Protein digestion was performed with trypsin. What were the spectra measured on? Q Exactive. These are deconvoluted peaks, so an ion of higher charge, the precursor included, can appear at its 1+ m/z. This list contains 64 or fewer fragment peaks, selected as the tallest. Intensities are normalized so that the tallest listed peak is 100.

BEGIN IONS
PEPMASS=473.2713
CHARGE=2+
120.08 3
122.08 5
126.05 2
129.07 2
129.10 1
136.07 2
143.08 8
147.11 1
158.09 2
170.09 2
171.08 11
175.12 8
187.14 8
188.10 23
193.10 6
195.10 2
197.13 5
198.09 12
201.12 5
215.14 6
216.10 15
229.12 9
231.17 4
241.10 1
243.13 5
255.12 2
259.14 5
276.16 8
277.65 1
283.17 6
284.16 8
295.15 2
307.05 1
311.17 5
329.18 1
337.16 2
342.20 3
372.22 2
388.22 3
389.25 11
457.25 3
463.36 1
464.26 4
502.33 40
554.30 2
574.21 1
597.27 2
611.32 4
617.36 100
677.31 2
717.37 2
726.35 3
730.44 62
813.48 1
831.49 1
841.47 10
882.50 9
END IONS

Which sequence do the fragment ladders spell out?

With m/z 473.2713 and charge 2+, the precursor has a neutral mass of 944.528 Da.

y ladder (C-terminus first), start = water + proton (19.018):
y1 175.12: +156.10 = R
y2 276.16: +101.04 = T
y3 389.25: +113.09 = L/I
y4 502.33: +113.08 = L/I
y5 617.36: +115.03 = D
y6 730.44: +113.08 = L/I
y7 831.49: +101.05 = T
From: last y ion; to: whole peptide (MH+); difference: 114.05 = N

b ions in order from the N-terminus, measured from a proton (1.007):
b2 216.10: +215.09 = a gap that may be N + T, or Q + S (this step gives no order)
b3 329.18: +113.08 = L/I

The matched sequence, NTIDLLTR, has a theoretical mass of 944.529 Da. The steps do not tell L from I, so the letters chosen there are not shown by the ladders.

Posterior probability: 0.99
Peak assignments: 617.36 -> y5, 730.44 -> y6, 502.33 -> y4, 188.10 -> a2, 216.10 -> b2, 198.09 -> b2-H2O, 389.25 -> y3, 229.12 -> int ID, 187.14 -> int TI-CO, 175.12 -> y1, 276.16 -> y2, 215.14 -> int TI, 197.13 -> int TI-H2O, 259.14 -> y2-NH3, 201.12 -> int ID-CO, 311.17 -> b3-H2O, 464.26 -> precursor-H2O++, 342.20 -> int IDL, 158.09 -> y1-NH3, 372.22 -> y3-NH3, 831.49 -> y7, 329.18 -> b3, 813.48 -> y7-H2O